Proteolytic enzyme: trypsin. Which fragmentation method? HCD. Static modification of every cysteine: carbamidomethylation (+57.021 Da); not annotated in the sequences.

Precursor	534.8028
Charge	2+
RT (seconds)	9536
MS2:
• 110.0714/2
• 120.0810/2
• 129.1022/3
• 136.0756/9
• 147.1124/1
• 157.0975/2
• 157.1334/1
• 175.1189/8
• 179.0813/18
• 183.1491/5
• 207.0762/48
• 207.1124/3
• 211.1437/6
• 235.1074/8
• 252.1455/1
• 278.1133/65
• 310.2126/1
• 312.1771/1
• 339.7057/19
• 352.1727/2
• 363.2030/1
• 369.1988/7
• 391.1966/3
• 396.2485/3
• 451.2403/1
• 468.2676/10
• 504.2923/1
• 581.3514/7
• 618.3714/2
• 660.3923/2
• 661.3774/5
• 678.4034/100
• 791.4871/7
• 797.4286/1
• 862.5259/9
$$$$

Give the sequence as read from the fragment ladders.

Since the precursor at m/z 534.8028 has charge 2+, its neutral mass is 1067.591 Da.

y series read C-terminus first; origin at water plus a proton (19.018):
y1 175.1189: +156.1011 = R
y2 312.1771: +137.0582 = H
y3 369.1988: +57.0217 = G
y4 468.2676: +99.0688 = V
y5 581.3514: +113.0838 = L/I
y6 678.4034: +97.0520 = P
y7 791.4871: +113.0837 = L/I
y8 862.5259: +71.0388 = A
Subtract the last y ion from the whole peptide (MH+): 206.07 = Y with the terminal +43.01

b series, read from the N-terminus, starting from a proton (1.007):
b1 207.0762: +206.0689 = Y with the terminal +43.01
b2 278.1133: +71.0371 = A
b3 391.1966: +113.0833 = L/I

[+43.0058]-YALPLVGHR matches; calculated mass 1067.588 Da. Telling L from I takes more than these masses.

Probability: 99%
Labelled peaks:
- 678.40: y6
- 278.11: b2
- 207.08: b1
- 339.71: y6^2+
- 179.08: a1
- 468.27: y4
- 136.08: imm. Y
- 862.53: y8
- 175.12: y1
- 369.20: y3
- 791.49: y7
- 581.35: y5
- 211.14: internal-LP
- 183.15: internal-LP-CO
- 661.38: y6-NH3
- 391.20: b3
- 396.25: y7^2+
- 129.10: internal-VG-CO
- 352.17: y3-NH3
- 157.10: internal-VG
- 110.07: imm. H
- 312.18: y2
- 310.21: internal-PLV
- 504.29: internal-PLVGH
- 363.20: a3
- 451.24: y4-NH3